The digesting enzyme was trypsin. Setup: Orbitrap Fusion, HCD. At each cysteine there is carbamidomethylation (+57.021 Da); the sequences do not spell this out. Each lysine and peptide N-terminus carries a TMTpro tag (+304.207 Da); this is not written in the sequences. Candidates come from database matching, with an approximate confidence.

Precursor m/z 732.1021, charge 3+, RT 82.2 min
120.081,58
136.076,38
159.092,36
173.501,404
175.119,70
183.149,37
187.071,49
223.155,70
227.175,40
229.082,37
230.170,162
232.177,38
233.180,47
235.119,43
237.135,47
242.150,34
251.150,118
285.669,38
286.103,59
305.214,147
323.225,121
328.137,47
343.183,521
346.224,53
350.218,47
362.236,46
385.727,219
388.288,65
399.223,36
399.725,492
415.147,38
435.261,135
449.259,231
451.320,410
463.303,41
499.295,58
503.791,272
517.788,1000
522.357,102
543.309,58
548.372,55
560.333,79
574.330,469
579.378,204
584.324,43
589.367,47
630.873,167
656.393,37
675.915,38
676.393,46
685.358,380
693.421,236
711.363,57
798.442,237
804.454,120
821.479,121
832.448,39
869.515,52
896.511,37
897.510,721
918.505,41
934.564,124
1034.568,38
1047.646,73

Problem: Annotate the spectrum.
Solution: 451.320 [y1 +K], 522.357 [y2 +A], 579.378 [y3 +G], 693.421 [y4 +N], 821.479 [y5 +Q], 934.564 [y6 +L], 1047.646 [y7 +L], 362.236 [b1 +G], 499.295 [b2 +H], 285.669 [b3 2+ +A], 685.358 [b4 +D], 343.183 [b4 2+], 798.442 [b5 +I], 399.725 [b5 2+], 897.510 [b6 +V], 449.259 [b6 2+], 1034.568 [b7 +H], 517.788 [b7 2+], 574.330 [b8 2+ +L], 630.873 [b9 2+ +L], 676.393 [y4-NH3], 804.454 [y5-NH3], 869.515 [a6], 187.071 [internal AD], 223.155 [internal HL-CO], 227.175 [internal LL], 237.135 [internal VH], 242.150 [internal LQ], 251.150 [internal HL], 350.218 [internal IVH], 399.223 [internal ADIV], 463.303 [internal IVHL], 305.214 [intact tag]

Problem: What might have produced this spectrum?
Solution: GHADIVHLLLQNGAK (confidence 99%)